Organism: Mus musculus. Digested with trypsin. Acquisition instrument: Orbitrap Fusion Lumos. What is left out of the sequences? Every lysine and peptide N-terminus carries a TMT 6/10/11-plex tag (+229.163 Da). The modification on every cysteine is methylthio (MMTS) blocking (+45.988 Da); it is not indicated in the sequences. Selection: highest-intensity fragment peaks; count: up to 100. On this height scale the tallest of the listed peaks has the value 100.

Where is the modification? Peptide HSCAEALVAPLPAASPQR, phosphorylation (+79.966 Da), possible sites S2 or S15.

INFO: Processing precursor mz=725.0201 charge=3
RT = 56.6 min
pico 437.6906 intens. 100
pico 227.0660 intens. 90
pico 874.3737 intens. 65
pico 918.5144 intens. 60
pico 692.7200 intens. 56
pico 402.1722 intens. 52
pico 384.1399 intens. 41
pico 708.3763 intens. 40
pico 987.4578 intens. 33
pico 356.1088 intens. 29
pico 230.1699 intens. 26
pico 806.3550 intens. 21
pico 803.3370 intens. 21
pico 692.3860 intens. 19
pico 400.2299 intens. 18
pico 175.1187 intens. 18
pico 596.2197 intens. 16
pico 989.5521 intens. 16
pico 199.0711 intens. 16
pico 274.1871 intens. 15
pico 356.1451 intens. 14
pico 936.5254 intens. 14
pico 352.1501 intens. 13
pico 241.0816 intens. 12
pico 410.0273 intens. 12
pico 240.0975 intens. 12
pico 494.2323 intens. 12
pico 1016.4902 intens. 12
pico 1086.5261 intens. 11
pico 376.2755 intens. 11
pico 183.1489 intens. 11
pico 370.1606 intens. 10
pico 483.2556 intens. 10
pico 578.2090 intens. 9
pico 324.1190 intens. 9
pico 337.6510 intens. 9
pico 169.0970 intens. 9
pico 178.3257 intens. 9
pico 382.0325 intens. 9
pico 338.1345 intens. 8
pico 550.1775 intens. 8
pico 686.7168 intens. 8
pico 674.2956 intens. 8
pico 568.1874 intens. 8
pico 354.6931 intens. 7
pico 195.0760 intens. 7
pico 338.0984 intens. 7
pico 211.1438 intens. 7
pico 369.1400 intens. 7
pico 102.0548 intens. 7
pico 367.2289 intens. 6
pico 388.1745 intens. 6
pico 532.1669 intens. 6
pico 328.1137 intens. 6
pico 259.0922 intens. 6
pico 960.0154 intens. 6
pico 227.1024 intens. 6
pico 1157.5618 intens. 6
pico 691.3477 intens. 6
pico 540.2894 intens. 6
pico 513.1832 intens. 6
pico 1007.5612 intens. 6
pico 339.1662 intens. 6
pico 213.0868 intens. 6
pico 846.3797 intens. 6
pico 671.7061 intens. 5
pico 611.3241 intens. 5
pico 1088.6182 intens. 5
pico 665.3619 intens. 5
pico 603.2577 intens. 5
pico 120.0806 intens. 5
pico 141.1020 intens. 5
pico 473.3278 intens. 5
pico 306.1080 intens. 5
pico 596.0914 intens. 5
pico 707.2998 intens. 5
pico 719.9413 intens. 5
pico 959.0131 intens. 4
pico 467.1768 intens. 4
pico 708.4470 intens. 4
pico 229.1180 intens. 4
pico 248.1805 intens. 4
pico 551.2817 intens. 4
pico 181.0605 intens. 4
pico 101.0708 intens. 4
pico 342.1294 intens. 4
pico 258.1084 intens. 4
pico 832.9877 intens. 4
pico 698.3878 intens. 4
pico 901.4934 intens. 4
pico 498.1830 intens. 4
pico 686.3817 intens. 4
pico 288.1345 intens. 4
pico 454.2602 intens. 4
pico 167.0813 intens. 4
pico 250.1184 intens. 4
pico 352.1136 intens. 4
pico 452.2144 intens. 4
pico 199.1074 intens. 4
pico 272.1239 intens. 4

Agreement with b5++ at 402.1722, b6++ at 437.6906 and b6 at 874.3737 is found for S15 but not for S2. Site assignment: S15 (HSCAEALVAPLPAAS[+79.9663]PQR).

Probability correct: 0.99
Matched peaks:
* 101.07 = imm. Q
* 102.05 = imm. E
* 141.10 = AP-CO internal
* 169.10 = AP internal
* 175.12 = y1
* 183.15 = PL-CO internal
* 211.14 = PL internal
* 230.17 = intact tag
* 272.12 = AEA internal
* 337.65 = b4++
* 354.69 = y7-H3PO4++
* 367.23 = b1
* 400.23 = y3
* 402.17 = b5++
* 437.69 = b6++
* 454.26 = b2
* 494.23 = b7++
* 540.29 = y5-H3PO4
* 603.26 = b3
* 611.32 = y6-H3PO4
* 674.30 = b4
* 708.38 = y7-H3PO4
* 803.34 = b5
* 806.36 = y7
* 846.38 = a6
* 874.37 = b6
* 918.51 = y9-H3PO4
* 987.46 = b7
* 989.55 = y10-H3PO4
* 1016.49 = y9
* 1086.53 = b8
* 1088.62 = y11-H3PO4
* 1157.56 = b9